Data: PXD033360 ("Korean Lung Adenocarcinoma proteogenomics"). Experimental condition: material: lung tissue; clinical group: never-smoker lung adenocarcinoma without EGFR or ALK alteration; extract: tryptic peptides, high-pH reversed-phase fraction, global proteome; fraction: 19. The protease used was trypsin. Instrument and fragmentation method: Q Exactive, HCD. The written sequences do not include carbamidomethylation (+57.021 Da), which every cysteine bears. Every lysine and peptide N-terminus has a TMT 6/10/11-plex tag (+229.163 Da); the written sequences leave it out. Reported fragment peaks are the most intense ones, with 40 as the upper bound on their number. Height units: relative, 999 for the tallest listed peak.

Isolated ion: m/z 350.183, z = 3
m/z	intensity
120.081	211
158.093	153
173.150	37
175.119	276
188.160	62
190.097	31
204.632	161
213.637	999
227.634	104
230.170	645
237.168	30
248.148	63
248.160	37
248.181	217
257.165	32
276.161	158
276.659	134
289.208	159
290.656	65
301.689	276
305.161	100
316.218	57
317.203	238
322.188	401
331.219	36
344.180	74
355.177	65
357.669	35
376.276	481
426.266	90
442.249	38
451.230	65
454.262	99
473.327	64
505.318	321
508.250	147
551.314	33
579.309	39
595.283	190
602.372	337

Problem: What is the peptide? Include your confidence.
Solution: SHSGEFR (almost certain, 99%)

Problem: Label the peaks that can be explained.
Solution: 120.08 = immonium F, 158.09 = y1-17, 175.12 = y1, 227.63 = b2^2, 230.17 = whole tag, 289.21 = a1, 290.66 = b4-18^2, 305.16 = y2-17, 317.20 = b1, 322.19 = y2, 344.18 = precursor-18^3, 355.18 = b5-18^2, 357.67 = y6-18^2, 426.27 = a2, 451.23 = y3, 454.26 = b2, 508.25 = y4, 595.28 = y5

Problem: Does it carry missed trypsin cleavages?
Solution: It has none.

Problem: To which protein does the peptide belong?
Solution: E3 ubiquitin-protein ligase ZNF598 (ZNF598, Q86UK7), residues 780 to 786.

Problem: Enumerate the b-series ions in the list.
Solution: b1 and b2.

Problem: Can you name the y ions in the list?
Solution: y1, y2, y3, y4 and y5.